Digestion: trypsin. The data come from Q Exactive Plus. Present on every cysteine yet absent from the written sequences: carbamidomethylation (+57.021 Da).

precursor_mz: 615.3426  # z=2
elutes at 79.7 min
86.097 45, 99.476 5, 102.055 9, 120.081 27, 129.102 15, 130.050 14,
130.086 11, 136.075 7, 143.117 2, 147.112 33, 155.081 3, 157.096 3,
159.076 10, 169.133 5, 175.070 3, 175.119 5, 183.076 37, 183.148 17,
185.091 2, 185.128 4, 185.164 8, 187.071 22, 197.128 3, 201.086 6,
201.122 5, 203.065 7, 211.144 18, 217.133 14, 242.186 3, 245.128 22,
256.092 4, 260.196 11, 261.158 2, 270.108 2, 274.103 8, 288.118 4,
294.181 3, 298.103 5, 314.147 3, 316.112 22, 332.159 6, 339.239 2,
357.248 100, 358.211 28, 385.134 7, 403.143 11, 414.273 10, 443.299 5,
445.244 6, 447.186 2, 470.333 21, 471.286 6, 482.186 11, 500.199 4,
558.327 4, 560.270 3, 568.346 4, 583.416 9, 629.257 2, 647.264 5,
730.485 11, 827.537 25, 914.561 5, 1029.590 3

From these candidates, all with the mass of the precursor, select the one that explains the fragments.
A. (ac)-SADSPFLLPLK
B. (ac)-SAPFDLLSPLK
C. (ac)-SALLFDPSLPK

A ((ac)-SADSPFLLPLK). Matched b and y ions stand at 16 for A, 6 for B and 5 for C.

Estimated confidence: 0.99
Labelled peaks: 357.25 y(3), 86.10 immonium L/I, 183.08 b(2)-H2O, 147.11 y(1), 358.21 PFL internal, 120.08 immonium F, 827.54 y(7), 187.07 AD internal, 316.11 b(3), 245.13 PF internal, 470.33 y(4), 211.14 LP internal, 183.15 LP-CO internal, 129.10 y(1)-H2O, 130.05 b(1), 217.13 PF-CO internal, 130.09 y(1)-NH3, 403.14 b(4), 730.49 y(6), 260.20 y(2), 482.19 b(5)-H2O, 159.08 AD-CO internal, 414.27 y(7) 2+, 102.06 a(1), 583.42 y(5), 274.10 ADS internal, 203.07 DS internal, 385.13 b(4)-H2O, 332.16 SPF internal, 201.09 b(2), 445.24 SPFL internal, 914.56 y(8), 298.10 b(3)-H2O, 647.26 b(6), 500.20 b(5), 288.12 a(3), 256.09 ADS-H2O internal, 568.35 PFLLP internal, 157.10 SP-CO internal, 175.07 DS-CO internal, 242.19 y(2)-H2O, 1029.59 y(9), 314.15 SPF-H2O internal, 339.24 y(3)-H2O, 447.19 DSPF internal, 185.09 SP internal, 261.16 FL internal, 629.26 b(6)-H2O